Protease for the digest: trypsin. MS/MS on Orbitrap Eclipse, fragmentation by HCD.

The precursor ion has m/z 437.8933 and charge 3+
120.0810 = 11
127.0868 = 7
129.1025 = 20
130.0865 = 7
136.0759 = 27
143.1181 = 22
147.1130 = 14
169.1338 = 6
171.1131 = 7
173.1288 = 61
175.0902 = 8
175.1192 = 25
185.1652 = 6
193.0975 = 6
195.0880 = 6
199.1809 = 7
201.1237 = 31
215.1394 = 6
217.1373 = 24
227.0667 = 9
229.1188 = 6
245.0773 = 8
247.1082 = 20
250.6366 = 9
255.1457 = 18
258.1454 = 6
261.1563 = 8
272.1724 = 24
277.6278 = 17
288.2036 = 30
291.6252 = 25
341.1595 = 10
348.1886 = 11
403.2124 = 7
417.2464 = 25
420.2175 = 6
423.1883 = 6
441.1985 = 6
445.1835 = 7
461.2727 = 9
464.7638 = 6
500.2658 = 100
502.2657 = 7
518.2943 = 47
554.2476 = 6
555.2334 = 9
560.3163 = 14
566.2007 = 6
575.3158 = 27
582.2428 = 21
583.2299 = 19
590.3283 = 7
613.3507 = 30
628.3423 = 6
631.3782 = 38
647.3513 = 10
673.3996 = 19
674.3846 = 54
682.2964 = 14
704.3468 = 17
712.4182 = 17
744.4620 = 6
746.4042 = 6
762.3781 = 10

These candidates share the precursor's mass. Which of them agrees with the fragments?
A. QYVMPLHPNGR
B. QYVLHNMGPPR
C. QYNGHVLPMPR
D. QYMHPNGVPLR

C (QYNGHVLPMPR). Matched b and y ions by option: 1 for A, 2 for B, 7 for C and 2 for D.

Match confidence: near certain
Peaks accounted for: 500.2658 y4, 613.3507 y5, 136.0759 imm Y, 291.6252 b5-18^2, 175.1192 y1, 272.1724 y2, 582.2428 b5-18, 583.2299 b5-17, 255.1457 y2-17, 712.4182 y6, 682.2964 b6-17, 341.1595 b6-18^2, 250.6366 y4^2, 445.1835 b4-18, 502.2657 y9-17^2, 403.2124 y3